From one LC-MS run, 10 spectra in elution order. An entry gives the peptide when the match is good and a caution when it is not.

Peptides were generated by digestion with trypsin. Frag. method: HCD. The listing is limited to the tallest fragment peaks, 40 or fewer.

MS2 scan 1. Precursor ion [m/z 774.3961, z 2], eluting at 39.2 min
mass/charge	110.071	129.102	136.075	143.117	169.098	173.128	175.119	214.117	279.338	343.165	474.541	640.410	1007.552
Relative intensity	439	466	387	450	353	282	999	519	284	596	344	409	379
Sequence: no reliable match

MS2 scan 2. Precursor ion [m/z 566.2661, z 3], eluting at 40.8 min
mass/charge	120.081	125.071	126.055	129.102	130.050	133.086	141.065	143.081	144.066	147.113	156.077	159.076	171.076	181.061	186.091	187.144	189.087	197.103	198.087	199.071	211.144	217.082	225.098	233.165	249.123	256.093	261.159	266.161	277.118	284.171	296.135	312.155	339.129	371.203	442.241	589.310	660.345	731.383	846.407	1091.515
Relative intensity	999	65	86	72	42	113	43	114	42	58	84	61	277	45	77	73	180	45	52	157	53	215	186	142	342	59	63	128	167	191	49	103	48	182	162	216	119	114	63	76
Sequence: N[Deamidated]TIFESGTDAAFASHK (very high, 98%)
Modifications: deamidation on N1
Monoisotopic mass: 1695.7740 Da
Explained intensity: 79%
Bonds covered: 10 of 15
Peak labels: 120.081 -> F immonium; 129.102 -> y_1-H2O+; 141.065 -> int GT-H2O; 143.081 -> int AA; 147.113 -> y_1+; 159.076 -> int GT; 189.087 -> a_2+; 197.103 -> int SH-CO; 199.071 -> b_2-H2O+; 217.082 -> b_2+; 225.098 -> int SH; 233.165 -> int IF-CO; 249.123 -> int FE-CO; 261.159 -> int IF; 266.161 -> y_2-H2O+; 277.118 -> int FE; 284.171 -> y_2+; 296.135 -> int ASH; 312.155 -> b_3-H2O+; 371.203 -> y_3+; 442.241 -> y_4+; 589.310 -> y_5+; 660.345 -> y_6+; 731.383 -> y_7+; 846.407 -> y_8+; 1091.515 -> y_11+

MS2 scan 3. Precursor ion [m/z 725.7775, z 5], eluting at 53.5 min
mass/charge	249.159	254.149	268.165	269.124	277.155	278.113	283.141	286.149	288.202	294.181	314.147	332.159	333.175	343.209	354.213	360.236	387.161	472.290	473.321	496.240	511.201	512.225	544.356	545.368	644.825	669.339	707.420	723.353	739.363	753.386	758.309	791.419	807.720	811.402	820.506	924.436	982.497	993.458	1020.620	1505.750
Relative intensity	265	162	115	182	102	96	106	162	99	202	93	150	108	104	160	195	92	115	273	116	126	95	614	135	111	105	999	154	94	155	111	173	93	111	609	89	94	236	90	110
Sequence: LSAEHGSLHK[Carbamyl]NAM[Oxidation]FVPHYNLNANSIIYALKGR (very low, 25%) or [Carbamyl]-LSAEHGSLHKNAM[Oxidation]FVPHYNLNANSIIYALKGR (very low, 5%) or something unlisted (moderate, 70%)
Peak labels under the best match: 249.159 -> int IY-CO; 254.149 -> b_3-H2O+; 277.155 -> int IY; 278.113 -> int YN; 286.149 -> int K[Carbamyl]N; 343.209 -> y_3-NH3+; 354.213 -> y_6++; 360.236 -> y_3+; 387.161 -> int NANS; 473.321 -> y_4+; 512.225 -> int PHYN; 544.356 -> y_5+; 644.825 -> b_12++; 707.420 -> y_6+; 820.506 -> y_7+; 1020.620 -> y_9+

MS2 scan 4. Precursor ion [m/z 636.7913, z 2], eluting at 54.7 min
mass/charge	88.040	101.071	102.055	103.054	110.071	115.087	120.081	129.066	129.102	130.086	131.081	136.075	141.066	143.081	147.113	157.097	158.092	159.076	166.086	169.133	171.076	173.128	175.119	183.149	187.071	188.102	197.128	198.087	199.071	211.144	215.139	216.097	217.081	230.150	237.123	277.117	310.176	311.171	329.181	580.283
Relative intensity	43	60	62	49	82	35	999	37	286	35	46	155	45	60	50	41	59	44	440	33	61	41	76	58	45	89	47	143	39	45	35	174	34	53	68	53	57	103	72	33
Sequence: NTIFESGTDAAF (moderate, 65%) or something unlisted (very low, 35%)
Peak labels: 88.040 -> D immonium; 102.055 -> E immonium; 115.087 -> int AA-CO; 120.081 -> F immonium; 131.081 -> int GT-CO; 141.066 -> int GT-H2O; 143.081 -> int AA; 159.076 -> int GT; 166.086 -> y_1+; 187.071 -> int DA; 188.102 -> a_2+; 197.128 -> int TI-H2O; 198.087 -> b_2-H2O+; 199.071 -> b_2-NH3+; 215.139 -> int TI; 216.097 -> b_2+; 217.081 -> int ES; 237.123 -> y_2+; 277.117 -> int FE; 311.171 -> b_3-H2O+; 329.181 -> b_3+

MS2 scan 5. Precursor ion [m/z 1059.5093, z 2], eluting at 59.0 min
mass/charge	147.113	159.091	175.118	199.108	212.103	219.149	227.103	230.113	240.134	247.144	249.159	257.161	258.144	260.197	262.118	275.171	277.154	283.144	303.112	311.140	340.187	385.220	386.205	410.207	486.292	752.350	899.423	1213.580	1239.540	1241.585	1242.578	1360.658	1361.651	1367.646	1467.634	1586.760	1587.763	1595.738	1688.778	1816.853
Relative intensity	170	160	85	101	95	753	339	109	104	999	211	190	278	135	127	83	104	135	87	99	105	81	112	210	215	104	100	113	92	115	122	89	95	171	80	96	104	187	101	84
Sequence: VFYLGGNPEIEFPETQQK and a sodium ion in place of a proton (+21.982 Da), position not fixed by the fragments (low, 40%) or something unlisted (low, 60%)
Peak labels: 147.113 -> y_1+; 199.108 -> int PE-CO; 212.103 -> int NP; 219.149 -> a_2+; 227.103 -> int PE; 230.113 -> int TQ; 247.144 -> b_2+; 249.159 -> int YL-CO; 257.161 -> y_2-H2O+; 258.144 -> y_2-NH3+; 275.171 -> y_2+; 277.154 -> int YL; 283.144 -> int FY-CO; 311.140 -> int FY; 340.187 -> int PEI; 385.220 -> y_3-H2O+; 386.205 -> y_3-NH3+; 410.207 -> b_3+; 1213.580 -> a_11+; 1241.585 -> b_11+; 1242.578 -> b_11+ isotope; 1367.646 -> y_11+; 1595.738 -> y_14+

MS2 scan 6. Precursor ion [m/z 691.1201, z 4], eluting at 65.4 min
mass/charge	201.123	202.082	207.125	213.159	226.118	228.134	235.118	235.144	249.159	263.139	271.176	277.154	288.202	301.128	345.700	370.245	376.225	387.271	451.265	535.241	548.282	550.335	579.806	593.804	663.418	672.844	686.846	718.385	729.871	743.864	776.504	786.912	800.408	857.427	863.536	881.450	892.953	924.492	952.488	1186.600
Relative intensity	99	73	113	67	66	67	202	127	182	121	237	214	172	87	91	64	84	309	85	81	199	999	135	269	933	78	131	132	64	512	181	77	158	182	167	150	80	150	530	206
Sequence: LYRN[Deamidated]GIYAPHWNINANSLLYVIR (very high, 98%)
Modifications: deamidation on N4
Monoisotopic mass: 2760.4500 Da
Explained intensity: 92%
Bonds covered: 17 of 22
Peak labels: 201.123 -> int SL; 202.082 -> int NS; 207.125 -> int PH-CO; 213.159 -> int VI; 228.134 -> int NI; 235.118 -> int PH; 235.144 -> int YV-CO; 249.159 -> a_2+; 263.139 -> int YV; 271.176 -> y_2-NH3+; 277.154 -> b_2+; 288.202 -> y_2+; 301.128 -> int WN; 370.245 -> y_3-NH3+; 376.225 -> int LYV; 387.271 -> y_3+; 535.241 -> int PHWN; 548.282 -> b_4+; 550.335 -> y_4+; 593.804 -> b_10++; 663.418 -> y_5+; 686.846 -> b_11++; 718.385 -> b_6+; 743.864 -> b_12++; 776.504 -> y_6+; 800.408 -> b_13++; 857.427 -> b_14++; 863.536 -> y_7+; 881.450 -> b_7+; 892.953 -> b_15++; 924.492 -> a_8+; 952.488 -> b_8+; 1186.600 -> b_10+

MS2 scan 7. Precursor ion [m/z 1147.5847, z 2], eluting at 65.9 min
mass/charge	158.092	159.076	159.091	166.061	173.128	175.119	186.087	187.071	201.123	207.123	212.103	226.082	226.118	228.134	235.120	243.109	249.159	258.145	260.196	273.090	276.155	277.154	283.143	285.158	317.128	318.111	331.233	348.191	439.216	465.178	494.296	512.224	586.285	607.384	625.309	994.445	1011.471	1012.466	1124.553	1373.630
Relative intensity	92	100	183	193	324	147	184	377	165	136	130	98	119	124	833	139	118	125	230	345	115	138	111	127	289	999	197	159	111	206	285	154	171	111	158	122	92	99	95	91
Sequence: N[Deamidated]AMFVPHYNLNANSIIYALK (low, 45%) or N[Deamidated]AMFVPHYNLNANSILYALK (low, 45%) or something unlisted (very low, 10%)
Peak labels under the best match: 159.076 -> a_2+; 187.071 -> b_2+; 260.196 -> y_2+; 318.111 -> b_3+; 331.233 -> y_3+; 348.191 -> int IYA; 465.178 -> b_4+; 494.296 -> y_4+; 512.224 -> int PHYN; 607.384 -> y_5+; 625.309 -> int PHYNL; 1373.630 -> b_12+

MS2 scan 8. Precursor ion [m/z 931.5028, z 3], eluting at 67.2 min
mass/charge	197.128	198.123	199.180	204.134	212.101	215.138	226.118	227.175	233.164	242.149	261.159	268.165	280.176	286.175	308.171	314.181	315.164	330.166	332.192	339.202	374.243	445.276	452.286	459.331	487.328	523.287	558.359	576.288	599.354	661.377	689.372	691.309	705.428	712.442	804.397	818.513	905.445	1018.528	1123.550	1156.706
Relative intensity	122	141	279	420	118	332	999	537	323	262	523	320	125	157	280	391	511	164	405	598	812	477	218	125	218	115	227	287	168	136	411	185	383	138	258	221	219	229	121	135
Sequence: TIDPNGLH[Carbamidomethyl]LPSYSPSPQLIFIIQGK (very low, 35%) or something unlisted (moderate, 65%)
Peak labels: 197.128 -> b_2-H2O+; 204.134 -> y_2+; 215.138 -> b_2+; 314.181 -> y_3-H2O+; 315.164 -> y_3-NH3+; 330.166 -> b_3+; 332.192 -> y_3+; 339.202 -> int PQL; 374.243 -> int LIF; 445.276 -> y_4+; 452.286 -> int PQLI; 487.328 -> int LIFI; 523.287 -> int PSPQL; 558.359 -> y_5+; 576.288 -> int PNGLH[Carbamidomethyl]; 599.354 -> int PQLIF; 689.372 -> int PNGLH[Carbamidomethyl]L; 705.428 -> y_6+; 712.442 -> int PQLIFI; 818.513 -> y_7+; 905.445 -> b_8+; 1018.528 -> b_9+; 1156.706 -> y_10+

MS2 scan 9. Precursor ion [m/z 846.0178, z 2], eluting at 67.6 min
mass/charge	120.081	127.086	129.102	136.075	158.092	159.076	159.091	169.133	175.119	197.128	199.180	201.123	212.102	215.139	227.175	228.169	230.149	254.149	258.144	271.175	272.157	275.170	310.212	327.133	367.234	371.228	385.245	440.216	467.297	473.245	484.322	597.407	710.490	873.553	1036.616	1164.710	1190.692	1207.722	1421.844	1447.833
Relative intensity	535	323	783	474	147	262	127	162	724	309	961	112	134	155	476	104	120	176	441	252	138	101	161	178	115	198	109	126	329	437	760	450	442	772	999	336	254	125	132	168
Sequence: LITGVK[Carbamyl]YYILPVIR (high, 85%) or LLTGVK[Carbamyl]YYILPVIR (very low, 5%)
Modifications: carbamylation on K6
Monoisotopic mass: 1690.0182 Da
Explained intensity: 67%
Bonds covered: 7 of 13
Peak labels under the best match: 136.075 -> Y immonium; 158.092 -> y_1-NH3+; 159.076 -> int TG; 169.133 -> int PV-CO; 175.119 -> y_1+; 197.128 -> int PV; 199.180 -> a_2+; 215.139 -> int IT; 227.175 -> b_2+; 254.149 -> int ITG-H2O; 258.144 -> int TGV; 271.175 -> y_2-NH3+; 272.157 -> int ITG; 310.212 -> b_3-H2O+; 327.133 -> int YY; 367.234 -> b_4-H2O+; 371.228 -> int ITGV; 385.245 -> b_4+; 440.216 -> int YYI; 467.297 -> y_4-NH3+; 597.407 -> y_5+; 710.490 -> y_6+; 873.553 -> y_7+; 1036.616 -> y_8+; 1447.833 -> y_12-NH3+

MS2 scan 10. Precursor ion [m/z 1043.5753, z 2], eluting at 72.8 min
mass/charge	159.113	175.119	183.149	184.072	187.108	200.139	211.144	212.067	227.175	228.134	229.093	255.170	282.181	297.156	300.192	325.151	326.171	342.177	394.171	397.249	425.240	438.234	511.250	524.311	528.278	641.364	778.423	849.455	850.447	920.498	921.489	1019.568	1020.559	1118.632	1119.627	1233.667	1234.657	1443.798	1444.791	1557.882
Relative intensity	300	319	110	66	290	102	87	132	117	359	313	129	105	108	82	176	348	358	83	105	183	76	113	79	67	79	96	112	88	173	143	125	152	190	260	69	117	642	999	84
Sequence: SVINDLPLDVVAATFNLER (high, 90%)
Modifications: none
Monoisotopic mass: 2085.1106 Da
Explained intensity: 57%
Bonds covered: 10 of 18
Peak labels: 159.113 -> a_2+; 175.119 -> y_1+; 183.149 -> int LP-CO; 187.108 -> b_2+; 200.139 -> int IN-CO; 211.144 -> int LP; 228.134 -> int IN; 282.181 -> b_3-H2O+; 300.192 -> b_3+; 326.171 -> int DLP; 425.240 -> int PLDV; 511.250 -> b_5-H2O+; 524.311 -> int PLDVV; 850.447 -> y_7+; 921.489 -> y_8+; 1020.559 -> y_9+; 1119.627 -> y_10+; 1234.657 -> y_11+; 1444.791 -> y_13+; 1557.882 -> y_14+